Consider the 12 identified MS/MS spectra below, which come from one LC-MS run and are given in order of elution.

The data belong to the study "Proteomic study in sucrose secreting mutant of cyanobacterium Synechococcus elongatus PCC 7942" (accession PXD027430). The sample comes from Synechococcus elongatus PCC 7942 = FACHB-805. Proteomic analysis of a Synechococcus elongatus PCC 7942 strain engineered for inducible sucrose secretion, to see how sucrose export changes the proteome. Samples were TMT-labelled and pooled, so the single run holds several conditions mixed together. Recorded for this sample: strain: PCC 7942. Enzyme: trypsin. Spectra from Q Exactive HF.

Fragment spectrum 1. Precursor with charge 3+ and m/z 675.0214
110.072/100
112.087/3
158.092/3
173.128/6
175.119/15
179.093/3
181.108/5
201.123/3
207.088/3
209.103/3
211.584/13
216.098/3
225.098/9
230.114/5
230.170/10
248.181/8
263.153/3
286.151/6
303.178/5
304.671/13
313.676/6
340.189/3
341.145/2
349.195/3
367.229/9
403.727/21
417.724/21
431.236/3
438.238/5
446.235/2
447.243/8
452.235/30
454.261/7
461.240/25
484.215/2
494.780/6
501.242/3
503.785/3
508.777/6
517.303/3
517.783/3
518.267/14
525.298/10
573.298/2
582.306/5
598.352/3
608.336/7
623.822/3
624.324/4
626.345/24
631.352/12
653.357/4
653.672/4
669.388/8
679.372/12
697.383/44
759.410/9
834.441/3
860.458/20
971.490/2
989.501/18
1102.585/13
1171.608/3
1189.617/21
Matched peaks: 110.072 imm. H, 112.087 imm. R-NH3, 158.092 y1-NH3, 173.128 internal SL-CO, 175.119 y1, 181.108 internal AH-CO, 201.123 internal SL, 207.088 internal HS-H2O, 209.103 internal AH, 216.098 internal SQ, 225.098 internal HS, 230.114 internal TQ, 230.170 cleaved tag, 263.153 b3^2, 286.151 y2-NH3, 303.178 y2, 304.671 b4-H2O^2, 313.676 b4^2, 340.189 b5-H2O^2, 349.195 b5^2, 367.229 b1, 417.724 b6^2, 431.236 y3, 452.235 b7-H2O^2, 454.261 b2, 461.240 b7^2, 501.242 y4-NH3, 508.777 b8-H2O^2, 517.783 b8^2, 518.267 y4, 525.298 b3, 573.298 b9-H2O^2, 582.306 b9^2, 598.352 a4, 608.336 b4-H2O, 623.822 b10-H2O^2, 624.324 b10-H2O^2 M+1, 626.345 b4, 631.352 y5, 669.388 a5, 679.372 b5-H2O, 697.383 b5, 759.410 y6, 834.441 b6, 860.458 y7, 971.490 y8-H2O, 989.501 y8, 1102.585 y9, 1171.608 y10-H2O, 1189.617 y10
Best hit: [+229.1629]-HSATAHSLETQISQQR
Confidence in the match: very high, 99%
Also possible: none in contention

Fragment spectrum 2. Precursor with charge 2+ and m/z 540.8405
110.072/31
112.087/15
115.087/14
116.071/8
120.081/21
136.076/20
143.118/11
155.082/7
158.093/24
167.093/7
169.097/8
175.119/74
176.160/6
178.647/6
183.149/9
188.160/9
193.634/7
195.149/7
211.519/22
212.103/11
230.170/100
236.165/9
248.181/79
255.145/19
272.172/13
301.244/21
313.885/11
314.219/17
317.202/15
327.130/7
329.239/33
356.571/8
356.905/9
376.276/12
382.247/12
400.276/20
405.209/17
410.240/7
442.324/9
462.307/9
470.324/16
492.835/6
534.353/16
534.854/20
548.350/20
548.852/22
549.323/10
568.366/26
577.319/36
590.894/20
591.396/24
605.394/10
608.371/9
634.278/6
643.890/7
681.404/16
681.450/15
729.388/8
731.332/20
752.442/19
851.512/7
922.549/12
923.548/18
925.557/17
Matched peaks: 112.087 imm. R-NH3, 158.093 y1-NH3, 175.119 y1, 230.170 cleaved tag, 255.145 y2-NH3, 272.172 y2, 301.244 a1, 329.239 b1, 400.276 b2, 410.240 internal PAIQ, 568.366 b4, 681.404 y6, 681.450 b5, 752.442 y7
Best hit: [+229.1629]-VAPAIQPR
Confidence in the match: very high, 99%
Also possible: none in contention

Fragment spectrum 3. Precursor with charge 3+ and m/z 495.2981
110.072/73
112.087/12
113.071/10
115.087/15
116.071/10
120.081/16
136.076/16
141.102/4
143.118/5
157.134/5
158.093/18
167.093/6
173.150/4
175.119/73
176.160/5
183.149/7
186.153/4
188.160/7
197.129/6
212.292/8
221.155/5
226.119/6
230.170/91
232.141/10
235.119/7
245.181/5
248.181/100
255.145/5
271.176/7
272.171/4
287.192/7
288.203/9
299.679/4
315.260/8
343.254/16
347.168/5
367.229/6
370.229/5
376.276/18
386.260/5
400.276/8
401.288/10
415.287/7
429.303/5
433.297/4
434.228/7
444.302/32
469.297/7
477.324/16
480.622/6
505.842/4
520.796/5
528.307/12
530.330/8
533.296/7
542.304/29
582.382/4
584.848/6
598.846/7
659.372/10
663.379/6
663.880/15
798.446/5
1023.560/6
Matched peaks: 112.087 imm. R-NH3, 158.093 y1-NH3, 175.119 y1, 230.170 cleaved tag, 271.176 y2-NH3, 288.203 y2, 315.260 a1, 343.254 b1, 401.288 y3, 444.302 b2, 520.796 y8^2, 530.330 y4, 533.296 b7-H2O^2, 542.304 b7^2, 598.846 b8^2, 659.372 y5, 798.446 y6-NH3, 1023.560 y8-NH3
Best hit: [+229.1629]-LTPQREEILR
Confidence in the match: very high, 99%
Also possible: none in contention

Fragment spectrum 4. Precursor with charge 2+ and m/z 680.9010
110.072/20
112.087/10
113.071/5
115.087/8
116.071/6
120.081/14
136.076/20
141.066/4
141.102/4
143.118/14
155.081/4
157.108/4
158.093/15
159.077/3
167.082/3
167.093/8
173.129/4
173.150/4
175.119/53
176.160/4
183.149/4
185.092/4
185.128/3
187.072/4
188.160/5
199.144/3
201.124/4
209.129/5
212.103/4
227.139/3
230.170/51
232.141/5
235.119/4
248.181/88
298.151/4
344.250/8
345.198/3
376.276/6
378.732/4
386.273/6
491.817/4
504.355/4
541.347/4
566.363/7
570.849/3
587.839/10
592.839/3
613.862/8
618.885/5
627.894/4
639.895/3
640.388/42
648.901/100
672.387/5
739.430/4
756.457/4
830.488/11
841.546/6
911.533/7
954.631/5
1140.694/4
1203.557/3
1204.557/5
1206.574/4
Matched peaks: 112.087 imm. R-NH3, 157.108 y1-H2O, 158.093 y1-NH3, 175.119 y1, 230.170 cleaved tag, 232.141 y2, 378.732 b5^2, 386.273 b1, 491.817 b7^2, 541.347 y5-CH4SO, 648.901 precursor-CH4SO^2, 672.387 precursor-NH3^2, 739.430 b5-NH3, 756.457 b5, 911.533 y9-CH4SO
Best hit: [+229.1629]-RLGAEILM[+15.9949]GR
Confidence in the match: high, 90%
Also possible: none in contention

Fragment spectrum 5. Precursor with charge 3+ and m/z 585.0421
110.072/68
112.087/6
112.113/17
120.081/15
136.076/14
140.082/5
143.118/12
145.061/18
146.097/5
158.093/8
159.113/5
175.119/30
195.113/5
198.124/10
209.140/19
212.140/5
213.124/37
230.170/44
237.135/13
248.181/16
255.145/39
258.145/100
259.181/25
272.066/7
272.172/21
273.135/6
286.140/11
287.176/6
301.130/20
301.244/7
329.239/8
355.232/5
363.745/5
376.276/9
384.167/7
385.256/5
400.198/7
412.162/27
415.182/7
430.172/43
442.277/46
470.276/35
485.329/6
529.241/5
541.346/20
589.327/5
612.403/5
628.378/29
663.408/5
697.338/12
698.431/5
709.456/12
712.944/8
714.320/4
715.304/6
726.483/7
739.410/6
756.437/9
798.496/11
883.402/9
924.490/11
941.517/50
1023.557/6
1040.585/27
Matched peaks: 112.087 imm. R-NH3, 230.170 cleaved tag, 301.244 a1, 329.239 b1, 355.232 y4-NH3^2, 363.745 y4^2, 376.276 y1, 485.329 b3, 612.403 y3-NH3, 663.408 y10^2, 709.456 y4-NH3, 712.944 y11^2, 726.483 y4
Best hit: [+229.1629]-VVGLSTQLPPRK[+229.1629]
Confidence in the match: high, 90%
Also possible: none in contention

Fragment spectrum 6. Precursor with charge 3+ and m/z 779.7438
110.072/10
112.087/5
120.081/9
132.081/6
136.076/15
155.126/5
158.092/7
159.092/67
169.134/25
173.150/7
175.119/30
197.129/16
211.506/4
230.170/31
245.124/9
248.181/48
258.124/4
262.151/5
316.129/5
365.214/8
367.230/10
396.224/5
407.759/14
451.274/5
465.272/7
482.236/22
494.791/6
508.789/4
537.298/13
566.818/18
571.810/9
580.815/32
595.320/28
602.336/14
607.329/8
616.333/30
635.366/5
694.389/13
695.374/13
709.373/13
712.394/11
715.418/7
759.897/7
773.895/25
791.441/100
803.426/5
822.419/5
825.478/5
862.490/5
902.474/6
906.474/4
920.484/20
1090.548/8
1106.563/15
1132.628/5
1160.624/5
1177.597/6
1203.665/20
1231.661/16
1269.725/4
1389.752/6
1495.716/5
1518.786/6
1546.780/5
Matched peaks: 112.087 imm. R-NH3, 136.076 imm. Y, 158.092 y1-NH3, 159.092 imm. W, 169.134 internal PV-CO, 175.119 y1, 197.129 internal PV, 230.170 cleaved tag, 245.124 y2-NH3, 258.124 internal AW, 262.151 y2, 316.129 internal WE, 365.214 b4^2, 396.224 y7^2, 465.272 b6^2, 482.236 y4, 508.789 b7^2, 537.298 b8^2, 571.810 b9-H2O^2, 580.815 b9^2, 595.320 y5, 607.329 b10-H2O^2, 616.333 b10^2, 694.389 y6, 709.373 b11^2, 712.394 b4-NH3, 773.895 b12^2, 791.441 y7, 822.419 b13^2, 825.478 b5-NH3, 902.474 y8-H2O, 920.484 y8, 1106.563 y9, 1132.628 a9, 1160.624 b9, 1177.597 y10, 1203.665 a10, 1231.661 b10, 1495.716 y14, 1518.786 a12, 1546.780 b12
Best hit: [+229.1629]-TRQNISSGSAWEPVLGYSR
Confidence in the match: very high, 99%
Also possible: none in contention

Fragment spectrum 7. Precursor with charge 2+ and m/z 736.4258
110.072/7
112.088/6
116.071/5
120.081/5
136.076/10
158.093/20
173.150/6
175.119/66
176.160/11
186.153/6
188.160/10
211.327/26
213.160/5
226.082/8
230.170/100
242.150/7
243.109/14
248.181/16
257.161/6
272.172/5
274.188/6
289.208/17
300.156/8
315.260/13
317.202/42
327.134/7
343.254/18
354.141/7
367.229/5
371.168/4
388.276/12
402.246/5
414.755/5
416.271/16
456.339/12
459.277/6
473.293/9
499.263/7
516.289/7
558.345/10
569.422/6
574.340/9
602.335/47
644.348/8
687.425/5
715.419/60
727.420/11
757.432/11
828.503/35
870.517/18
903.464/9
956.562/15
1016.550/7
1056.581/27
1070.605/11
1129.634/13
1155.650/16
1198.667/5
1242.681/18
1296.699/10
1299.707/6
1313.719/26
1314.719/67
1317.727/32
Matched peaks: 112.088 imm. R-NH3, 158.093 y1-NH3, 175.119 y1, 230.170 cleaved tag, 242.150 internal LQ, 243.109 internal QN, 257.161 y2-NH3, 274.188 y2, 289.208 a1, 300.156 internal GEL, 317.202 b1, 371.168 internal QNQ, 388.276 a2, 402.246 y3, 416.271 b2, 473.293 b3, 499.263 y4-NH3, 516.289 y4, 574.340 a4, 602.335 b4, 644.348 y5, 687.425 a5, 715.419 b5, 727.420 precursor-H2O^2, 757.432 y6, 828.503 b6, 870.517 y7, 956.562 b7, 1056.581 y9, 1070.605 b8, 1155.650 y10, 1198.667 b9
Best hit: [+229.1629]-SVGELLQNQVR
Confidence in the match: very high, 99%
Also possible: none in contention

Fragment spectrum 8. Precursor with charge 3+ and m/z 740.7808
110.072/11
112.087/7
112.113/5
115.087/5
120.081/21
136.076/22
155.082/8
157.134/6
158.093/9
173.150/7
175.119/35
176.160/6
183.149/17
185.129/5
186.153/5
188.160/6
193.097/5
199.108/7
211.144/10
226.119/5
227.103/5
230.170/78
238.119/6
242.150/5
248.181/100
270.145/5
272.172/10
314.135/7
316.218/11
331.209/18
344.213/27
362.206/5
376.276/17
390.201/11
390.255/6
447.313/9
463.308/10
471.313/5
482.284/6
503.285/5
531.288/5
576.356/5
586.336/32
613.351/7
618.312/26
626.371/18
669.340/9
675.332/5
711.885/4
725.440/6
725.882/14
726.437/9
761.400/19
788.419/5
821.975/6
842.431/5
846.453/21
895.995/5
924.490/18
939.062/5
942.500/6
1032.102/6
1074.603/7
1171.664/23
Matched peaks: 120.081 imm. F, 230.170 cleaved tag, 316.218 a1, 344.213 b1, 376.276 y1, 447.313 y2, 576.356 y3, 613.351 b4, 726.437 b5, 939.062 y13^2
Best hit: [+229.1629]-NPTALFATIEK[+229.1629]EAK[+229.1629]
Confidence in the match: high, 90%
Also possible: none in contention

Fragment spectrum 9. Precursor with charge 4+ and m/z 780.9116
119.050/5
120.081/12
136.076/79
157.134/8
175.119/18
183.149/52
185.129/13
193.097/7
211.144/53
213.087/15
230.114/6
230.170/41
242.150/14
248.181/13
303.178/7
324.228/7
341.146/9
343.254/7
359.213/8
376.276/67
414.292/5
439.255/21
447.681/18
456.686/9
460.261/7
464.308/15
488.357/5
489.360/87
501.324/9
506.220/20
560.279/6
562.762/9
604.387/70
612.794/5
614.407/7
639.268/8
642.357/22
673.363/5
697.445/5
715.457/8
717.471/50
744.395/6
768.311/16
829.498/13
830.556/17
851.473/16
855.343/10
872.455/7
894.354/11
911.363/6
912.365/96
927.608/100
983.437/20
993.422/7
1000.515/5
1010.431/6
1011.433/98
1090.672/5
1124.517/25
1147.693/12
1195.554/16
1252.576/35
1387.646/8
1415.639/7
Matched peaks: 175.119 y1, 230.170 cleaved tag, 303.178 y2, 343.254 b1, 414.292 b2, 501.324 b3, 560.279 y4, 614.407 b4, 673.363 y5, 697.445 b5-H2O, 715.457 b5, 744.395 y6, 829.498 b6, 872.455 y7, 1000.515 y8
Best hit: [+229.1629]-IASLTNPDQPDVGNLENLQQALQEQR
Confidence in the match: high, 90%
Also possible: none in contention

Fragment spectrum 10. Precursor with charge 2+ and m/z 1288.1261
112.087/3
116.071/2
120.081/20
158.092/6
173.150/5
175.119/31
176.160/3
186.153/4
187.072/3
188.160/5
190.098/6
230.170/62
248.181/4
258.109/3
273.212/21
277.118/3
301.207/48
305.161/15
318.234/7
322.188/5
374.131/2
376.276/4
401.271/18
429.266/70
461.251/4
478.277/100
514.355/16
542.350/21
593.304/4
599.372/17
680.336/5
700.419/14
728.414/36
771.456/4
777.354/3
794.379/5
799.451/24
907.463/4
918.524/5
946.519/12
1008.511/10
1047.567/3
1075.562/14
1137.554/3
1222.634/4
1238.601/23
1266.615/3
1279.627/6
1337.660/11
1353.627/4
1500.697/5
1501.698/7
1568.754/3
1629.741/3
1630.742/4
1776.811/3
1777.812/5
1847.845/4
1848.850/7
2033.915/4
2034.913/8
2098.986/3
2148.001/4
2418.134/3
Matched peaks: 112.087 imm. R-NH3, 120.081 imm. F, 158.092 y1-NH3, 175.119 y1, 187.072 internal GE, 230.170 cleaved tag, 258.109 internal GEA, 273.212 a1, 277.118 internal FE, 301.207 b1, 305.161 y2-NH3, 322.188 y2, 374.131 internal NSDG, 401.271 a2, 429.266 b2, 461.251 y4-NH3, 478.277 y4, 514.355 a3, 542.350 b3, 593.304 y5, 599.372 b4, 680.336 y6, 700.419 a5, 728.414 b5, 771.456 a6, 777.354 y7-NH3, 794.379 y7, 799.451 b6, 907.463 y8, 918.524 a7, 946.519 b7, 1008.511 y9, 1047.567 a8, 1075.562 b8, 1137.554 y10, 1222.634 b9, 1238.601 y11, 1279.627 precursor-NH3^2, 1337.660 b10, 1353.627 y12, 1500.697 y13, 1501.698 y13 M+1, 1629.741 y14, 1630.742 y14 M+1, 1776.811 y15, 1777.812 y15 M+1, 1847.845 y16, 1848.850 y16 M+1, 2033.915 y18, 2034.913 y18 M+1
Best hit: [+229.1629]-AQLGEAFEFDTETLNSDGVFR
Confidence in the match: very high, 99%
Also possible: none in contention

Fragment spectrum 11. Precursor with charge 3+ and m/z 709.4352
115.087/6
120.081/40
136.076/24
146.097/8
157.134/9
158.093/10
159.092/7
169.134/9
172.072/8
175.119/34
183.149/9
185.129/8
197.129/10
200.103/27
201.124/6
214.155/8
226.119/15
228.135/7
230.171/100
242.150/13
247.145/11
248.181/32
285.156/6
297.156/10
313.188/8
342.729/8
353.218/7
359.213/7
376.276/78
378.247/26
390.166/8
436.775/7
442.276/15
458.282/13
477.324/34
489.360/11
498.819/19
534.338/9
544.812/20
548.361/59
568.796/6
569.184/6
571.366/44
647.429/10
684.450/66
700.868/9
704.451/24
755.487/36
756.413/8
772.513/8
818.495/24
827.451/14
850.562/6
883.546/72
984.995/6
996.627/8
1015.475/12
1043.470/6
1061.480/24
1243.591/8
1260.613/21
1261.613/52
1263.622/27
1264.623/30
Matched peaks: 200.103 internal AGA, 228.135 internal GVA, 230.171 cleaved tag, 242.150 internal IAG, 285.156 internal ING, 313.188 internal IAQ, 359.213 b1, 376.276 y1, 458.282 b2, 477.324 y2, 548.361 y3, 571.366 b3, 647.429 y4, 684.450 b4, 704.451 y5, 755.487 b5, 818.495 y6, 883.546 b6, 996.627 b7
Best hit: [+229.1629]-EVLIAQIAGAINGVATK[+229.1629]
Confidence in the match: very high, 99%
Also possible: none in contention

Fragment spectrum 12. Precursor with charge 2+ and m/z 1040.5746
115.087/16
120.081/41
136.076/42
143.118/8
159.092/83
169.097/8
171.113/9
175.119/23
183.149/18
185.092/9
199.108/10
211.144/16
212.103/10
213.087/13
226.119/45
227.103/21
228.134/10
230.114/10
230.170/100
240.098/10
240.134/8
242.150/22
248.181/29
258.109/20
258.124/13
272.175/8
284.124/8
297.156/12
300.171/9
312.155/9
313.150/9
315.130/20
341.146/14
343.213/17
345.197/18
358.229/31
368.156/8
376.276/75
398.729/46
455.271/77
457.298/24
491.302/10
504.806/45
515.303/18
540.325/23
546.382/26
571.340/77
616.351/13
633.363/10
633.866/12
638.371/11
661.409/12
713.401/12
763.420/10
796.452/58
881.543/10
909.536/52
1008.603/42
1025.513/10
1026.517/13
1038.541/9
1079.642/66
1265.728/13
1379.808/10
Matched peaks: 159.092 imm. W, 228.134 internal GVA, 230.170 cleaved tag, 242.150 internal VAA, 315.130 internal QEG, 358.229 b1, 457.298 b2, 571.340 b3, 796.452 b5, 881.543 a6, 909.536 b6, 1008.603 b7, 1079.642 b8, 1265.728 b9
Best hit: [+229.1629]-QVNPQIVAWLQEGVAAAG
Confidence in the match: high, 90%
Also possible: none in contention